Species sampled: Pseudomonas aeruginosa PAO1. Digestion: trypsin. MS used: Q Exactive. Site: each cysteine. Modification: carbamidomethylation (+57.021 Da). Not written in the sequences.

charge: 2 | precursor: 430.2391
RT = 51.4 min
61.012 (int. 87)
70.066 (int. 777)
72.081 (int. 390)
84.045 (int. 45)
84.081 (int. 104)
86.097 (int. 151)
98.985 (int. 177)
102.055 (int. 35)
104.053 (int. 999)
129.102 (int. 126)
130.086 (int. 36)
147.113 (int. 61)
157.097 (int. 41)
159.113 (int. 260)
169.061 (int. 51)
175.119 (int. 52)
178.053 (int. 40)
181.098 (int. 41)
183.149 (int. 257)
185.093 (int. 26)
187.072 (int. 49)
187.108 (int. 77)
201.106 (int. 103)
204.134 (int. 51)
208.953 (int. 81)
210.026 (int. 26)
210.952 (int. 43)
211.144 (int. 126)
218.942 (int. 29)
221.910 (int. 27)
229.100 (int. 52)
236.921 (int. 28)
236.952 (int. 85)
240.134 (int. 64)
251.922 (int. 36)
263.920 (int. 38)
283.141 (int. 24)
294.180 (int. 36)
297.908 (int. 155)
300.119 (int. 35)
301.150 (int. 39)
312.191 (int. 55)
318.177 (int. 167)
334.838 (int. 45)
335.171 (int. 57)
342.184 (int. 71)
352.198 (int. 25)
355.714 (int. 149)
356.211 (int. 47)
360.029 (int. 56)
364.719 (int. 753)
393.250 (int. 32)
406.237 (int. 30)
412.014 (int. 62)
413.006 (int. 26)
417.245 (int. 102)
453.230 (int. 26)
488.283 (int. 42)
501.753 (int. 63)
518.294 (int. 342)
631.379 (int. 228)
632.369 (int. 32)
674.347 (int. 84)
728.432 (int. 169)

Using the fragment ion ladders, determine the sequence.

The precursor at m/z 430.2391, charge 2+, has a neutral mass of 858.464 Da.

Here is the y series, read from the C-terminus and starting from water plus a proton (19.018):
y1 147.113: +128.095 = K
y2 204.134: +57.021 = G
y3 318.177: +114.043 = N
y4 417.245: +99.068 = V
y5 518.294: +101.049 = T
y6 631.379: +113.085 = L/I
y7 728.432: +97.053 = P
Beyond the last y ion, up to the whole peptide (MH+): 131.04 = M

b ions in order from the N-terminus, measured from a proton (1.007):
b2 229.100: +228.093 = possibly D + L/I, or E + V, or M + P, or N + N (order not shown)
b3 342.184: +113.084 = L/I

The matched sequence, MPLTVNGK, has a theoretical mass of 858.463 Da. The steps do not tell L from I, so the letters chosen there are not shown by the ladders.

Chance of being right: 0.99
Fragment annotation: imm. P 70.066; imm. V 72.081; imm. K-NH3 84.081; imm. L/I 86.097; imm. M 104.053; y1-H2O+ 129.102; y1-NH3+ 130.086; y1+ 147.113; int(PL-CO) 183.149; y2-NH3+ 187.108; a2+ 201.106; y2+ 204.134; int(PL) 211.144; b2+ 229.100; int(PLT-H2O) 294.180; y3-NH3+ 301.150; int(PLT) 312.191; y3+ 318.177; b3+ 342.184; y7-H2O++ 355.714; y7++ 364.719; y4+ 417.245; y5+ 518.294; y6+ 631.379; y7+ 728.432